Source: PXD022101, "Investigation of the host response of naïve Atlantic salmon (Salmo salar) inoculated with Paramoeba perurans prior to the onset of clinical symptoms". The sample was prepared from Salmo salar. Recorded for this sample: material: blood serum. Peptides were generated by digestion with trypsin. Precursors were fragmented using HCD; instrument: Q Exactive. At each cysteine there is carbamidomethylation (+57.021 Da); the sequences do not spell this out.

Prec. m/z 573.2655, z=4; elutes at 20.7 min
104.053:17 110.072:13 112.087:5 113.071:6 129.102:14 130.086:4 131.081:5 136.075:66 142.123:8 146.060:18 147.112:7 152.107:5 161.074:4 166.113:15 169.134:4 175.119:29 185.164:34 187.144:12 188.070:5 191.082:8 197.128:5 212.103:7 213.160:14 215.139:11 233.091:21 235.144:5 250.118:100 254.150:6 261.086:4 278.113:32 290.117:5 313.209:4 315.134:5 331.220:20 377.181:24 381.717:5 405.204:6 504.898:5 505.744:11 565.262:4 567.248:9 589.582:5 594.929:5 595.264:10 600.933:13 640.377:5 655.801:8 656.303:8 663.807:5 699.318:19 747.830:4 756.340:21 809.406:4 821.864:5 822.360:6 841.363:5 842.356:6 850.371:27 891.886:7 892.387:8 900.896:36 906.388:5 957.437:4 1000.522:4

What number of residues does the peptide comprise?
Residues: 19.

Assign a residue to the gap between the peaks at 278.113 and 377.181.
Observed 99.068, residue mass 99.068, matched to valine (V).

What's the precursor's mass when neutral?
Subtract 1.00728 from the m/z and multiply the result by 4: 2289.033 Da.

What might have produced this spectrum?
NYVLTGMNSYHSNPHEDRR
Confidence in the match: secure, 99%

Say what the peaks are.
{"175.12": "y1", "331.22": "y2", "166.11": "y2 2+", "809.41": "y6", "405.20": "y6 2+", "505.74": "y8 2+", "655.80": "y10 2+", "699.32": "y11 2+", "756.34": "y12 2+", "821.86": "y13 2+", "850.37": "y14 2+", "567.25": "y14 3+", "900.90": "y15 2+", "600.93": "y15 3+", "957.44": "y16 2+", "278.11": "b2", "377.18": "b3", "313.21": "y2-H2O", "565.26": "y9-H2O 2+", "747.83": "y12-NH3 2+", "841.36": "y14-H2O 2+", "891.89": "y15-H2O 2+", "892.39": "y15-NH3 2+", "261.09": "b2-NH3", "250.12": "a2", "185.16": "internal VL-CO", "187.14": "internal LT-CO", "197.13": "internal LT-H2O", "212.10": "internal NP", "213.16": "internal VL", "215.14": "internal LT", "290.12": "internal TGM", "104.05": "Imm-M", "110.07": "Imm-H", "112.09": "Imm-R-NH3", "136.08": "Imm-Y", "656.30": "y10 2+ isotope", "822.36": "y13 2+ isotope"}